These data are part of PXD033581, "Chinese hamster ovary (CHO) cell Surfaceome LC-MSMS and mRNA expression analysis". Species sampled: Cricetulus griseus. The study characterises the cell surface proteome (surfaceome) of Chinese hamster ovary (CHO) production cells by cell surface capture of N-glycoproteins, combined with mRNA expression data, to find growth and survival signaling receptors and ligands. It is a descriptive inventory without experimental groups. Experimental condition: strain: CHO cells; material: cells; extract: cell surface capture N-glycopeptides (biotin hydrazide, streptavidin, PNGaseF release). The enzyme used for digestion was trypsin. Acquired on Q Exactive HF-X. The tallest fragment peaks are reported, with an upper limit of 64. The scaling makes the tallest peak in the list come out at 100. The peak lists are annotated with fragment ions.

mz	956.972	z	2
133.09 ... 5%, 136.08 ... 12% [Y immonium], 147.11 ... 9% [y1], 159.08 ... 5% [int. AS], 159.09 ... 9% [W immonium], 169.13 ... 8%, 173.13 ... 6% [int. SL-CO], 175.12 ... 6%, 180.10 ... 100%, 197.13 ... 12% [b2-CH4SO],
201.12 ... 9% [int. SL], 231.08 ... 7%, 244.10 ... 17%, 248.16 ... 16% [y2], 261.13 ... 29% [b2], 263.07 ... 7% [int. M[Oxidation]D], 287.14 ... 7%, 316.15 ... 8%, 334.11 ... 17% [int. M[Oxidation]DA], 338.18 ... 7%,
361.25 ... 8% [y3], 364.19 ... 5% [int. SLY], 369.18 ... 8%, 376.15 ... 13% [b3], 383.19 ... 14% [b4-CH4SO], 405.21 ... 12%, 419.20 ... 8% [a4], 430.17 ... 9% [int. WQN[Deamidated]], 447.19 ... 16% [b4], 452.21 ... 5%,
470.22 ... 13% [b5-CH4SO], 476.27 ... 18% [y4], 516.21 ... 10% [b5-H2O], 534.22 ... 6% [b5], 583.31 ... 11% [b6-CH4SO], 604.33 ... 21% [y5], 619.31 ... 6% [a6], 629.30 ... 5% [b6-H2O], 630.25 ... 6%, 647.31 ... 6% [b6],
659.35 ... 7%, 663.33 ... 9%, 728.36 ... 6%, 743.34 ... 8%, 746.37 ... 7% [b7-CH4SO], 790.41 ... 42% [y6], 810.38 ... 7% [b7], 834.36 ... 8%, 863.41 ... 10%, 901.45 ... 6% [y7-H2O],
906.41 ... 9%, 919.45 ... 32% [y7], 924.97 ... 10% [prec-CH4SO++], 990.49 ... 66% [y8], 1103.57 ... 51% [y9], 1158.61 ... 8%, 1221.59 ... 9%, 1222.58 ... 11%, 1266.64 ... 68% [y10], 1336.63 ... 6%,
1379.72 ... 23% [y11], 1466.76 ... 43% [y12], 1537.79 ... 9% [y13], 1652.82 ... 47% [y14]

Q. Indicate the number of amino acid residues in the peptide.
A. 16 residues in total.

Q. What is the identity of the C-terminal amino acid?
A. That is lysine (K).

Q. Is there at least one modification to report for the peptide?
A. Reportable modification: yes; oxidation on M2 and deamidation on N13.

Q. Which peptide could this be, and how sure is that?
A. LM[Oxidation]DASLYLAEWQN[Deamidated]ITK
Chance of being right: 99%

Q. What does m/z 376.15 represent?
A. Peak m/z 376.15 -> b3: the first 3 residues (LMD), charge 1+.

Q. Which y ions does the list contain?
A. y1, y2, y3, y4, y5, y6, y7, y8, y9, y10, y11, y12, y13 and y14.

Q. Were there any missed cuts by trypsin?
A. Missed cleavages: none.